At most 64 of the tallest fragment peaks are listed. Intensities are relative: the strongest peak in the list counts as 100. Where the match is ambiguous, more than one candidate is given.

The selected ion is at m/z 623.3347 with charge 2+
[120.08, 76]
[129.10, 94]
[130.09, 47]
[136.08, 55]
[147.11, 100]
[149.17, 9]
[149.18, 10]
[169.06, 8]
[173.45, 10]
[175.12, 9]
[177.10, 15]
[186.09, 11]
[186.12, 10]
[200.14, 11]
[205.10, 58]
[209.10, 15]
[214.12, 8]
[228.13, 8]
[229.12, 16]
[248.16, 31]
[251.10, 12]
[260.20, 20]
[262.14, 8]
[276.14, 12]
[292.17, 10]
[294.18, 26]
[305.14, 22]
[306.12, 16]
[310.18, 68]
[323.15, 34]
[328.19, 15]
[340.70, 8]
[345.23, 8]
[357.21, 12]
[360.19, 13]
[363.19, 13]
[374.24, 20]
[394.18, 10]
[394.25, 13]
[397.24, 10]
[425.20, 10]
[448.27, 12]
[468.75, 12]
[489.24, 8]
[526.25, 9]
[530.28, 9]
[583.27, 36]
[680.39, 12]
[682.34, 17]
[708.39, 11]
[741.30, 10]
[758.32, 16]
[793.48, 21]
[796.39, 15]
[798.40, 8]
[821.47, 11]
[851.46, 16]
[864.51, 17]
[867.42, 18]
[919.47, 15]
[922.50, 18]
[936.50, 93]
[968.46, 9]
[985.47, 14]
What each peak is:
m/z 147.11: y1
m/z 129.10: y1-H2O
m/z 936.50: b7
m/z 310.18: y2
m/z 136.08: imm(Y)
m/z 130.09: y1-NH3
m/z 793.48: a6
m/z 919.47: b7-NH3
m/z 468.75: b7²⁺
m/z 448.27: b3
m/z 680.39: a5
m/z 821.47: b6
m/z 708.39: b5
m/z 425.20: y3
m/z 292.17: y2-H2O
m/z 489.24: PYLD internal
m/z 798.40: y6
Best hit: RKYPYLDYK
Confidence in the match: secure, 99%
Modified residues: none | Elemental formula: C60H88N14O15 | Precursor error: -0.4 ppm | Explained intensity: 43% | Backbone bonds with an ion: 5 of 8 | Taxon: Fusobacterium nucleatum | Residues whose order the peaks leave open: R1-Y3, P4-Y5
Probably co-isolated: FGATANVGYDTK (2+), giving b2 205.10, y2 248.16, b3 276.14, y3 363.19, y4 526.25, y5 583.27, y6 682.34, y7 796.39, y8 867.42

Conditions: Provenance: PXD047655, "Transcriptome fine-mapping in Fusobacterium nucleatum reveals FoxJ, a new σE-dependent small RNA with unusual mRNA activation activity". Derived from Fusobacterium nucleatum subsp. nucleatum ATCC 23726. Experimental condition: strain: ATCC 23726; material: cells; genome: NZ_CP028109.1. Protein digestion was performed with trypsin. Fragment spectra were generated by HCD and measured on Orbitrap Fusion.